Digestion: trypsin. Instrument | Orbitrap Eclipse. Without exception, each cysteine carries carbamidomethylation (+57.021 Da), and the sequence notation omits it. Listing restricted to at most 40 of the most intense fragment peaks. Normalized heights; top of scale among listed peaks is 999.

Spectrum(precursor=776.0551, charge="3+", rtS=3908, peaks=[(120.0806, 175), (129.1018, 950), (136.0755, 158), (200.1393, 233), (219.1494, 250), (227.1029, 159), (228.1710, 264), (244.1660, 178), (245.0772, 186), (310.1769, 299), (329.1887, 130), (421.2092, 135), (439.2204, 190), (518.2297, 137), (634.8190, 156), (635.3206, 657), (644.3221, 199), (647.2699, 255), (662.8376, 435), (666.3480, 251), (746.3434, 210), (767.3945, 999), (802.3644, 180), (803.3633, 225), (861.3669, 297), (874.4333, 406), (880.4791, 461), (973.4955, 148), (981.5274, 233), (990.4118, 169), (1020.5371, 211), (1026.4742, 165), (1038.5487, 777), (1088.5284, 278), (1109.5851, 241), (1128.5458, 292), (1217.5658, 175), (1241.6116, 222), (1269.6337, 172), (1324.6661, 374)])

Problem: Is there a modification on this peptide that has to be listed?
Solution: None.

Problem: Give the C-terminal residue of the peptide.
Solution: Residue: lysine (K).

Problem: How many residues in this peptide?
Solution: A total of 20 residues.

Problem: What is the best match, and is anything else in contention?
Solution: VKPEYQEVDEAGTITNIEYK [99%]

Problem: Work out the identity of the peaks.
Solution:
ion	m/z
y2	310.1769
y3	439.2204
y5	666.3480
y6	767.3945
y7	880.4791
y8	981.5274
y9	1038.5487
y10	1109.5851
b2	228.1710
b7	874.4333
b8	973.4955
b9	1088.5284
b10	1217.5658
y1-H2O	129.1018
y3-H2O	421.2092
y9-H2O	1020.5371
PE internal	227.1029
DE internal	245.0772
PEYQ internal	518.2297
PEYQE internal	647.2699
imm(Y)	136.0755

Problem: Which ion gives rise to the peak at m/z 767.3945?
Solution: The annotation at m/z 767.3945 is y6, which stands for the last 6 residues (TNIEYK), charge 1+.

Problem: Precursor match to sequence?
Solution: Error in ppm: +2.5 (calculated m/z 776.0532).

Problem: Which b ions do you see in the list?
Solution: b2, b7, b8, b9 and b10.